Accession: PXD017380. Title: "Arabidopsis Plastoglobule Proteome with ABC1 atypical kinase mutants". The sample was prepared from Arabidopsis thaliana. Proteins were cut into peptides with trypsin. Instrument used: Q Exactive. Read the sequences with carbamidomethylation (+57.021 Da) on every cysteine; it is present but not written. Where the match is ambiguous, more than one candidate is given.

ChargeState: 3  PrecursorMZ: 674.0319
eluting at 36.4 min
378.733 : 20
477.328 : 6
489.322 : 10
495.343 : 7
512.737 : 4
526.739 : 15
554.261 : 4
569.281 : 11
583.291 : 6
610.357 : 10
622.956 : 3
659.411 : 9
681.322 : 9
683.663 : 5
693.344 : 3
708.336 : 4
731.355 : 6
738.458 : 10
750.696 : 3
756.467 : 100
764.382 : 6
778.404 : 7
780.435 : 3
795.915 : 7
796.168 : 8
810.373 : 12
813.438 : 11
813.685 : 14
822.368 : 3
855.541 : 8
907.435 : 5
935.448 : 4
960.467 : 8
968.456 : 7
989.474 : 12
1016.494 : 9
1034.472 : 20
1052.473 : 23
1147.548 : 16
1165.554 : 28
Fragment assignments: 659.411 -> y6 | 756.467 -> y7 +P | 378.733 -> y7^2+ | 855.541 -> y8 +V | 681.322 -> b6 | 810.373 -> b7 +E | 1052.473 -> b9 +QN | 1165.554 -> b10 +I | 738.458 -> y7-18 | 1034.472 -> b9-18 | 1147.548 -> b10-18 | 610.357 -> internal-PGIKVD
Top candidate: MVDVLVEQNIVPGIKVDK with an aluminium ion in place of three protons (+23.958 Da); the site is not settled, low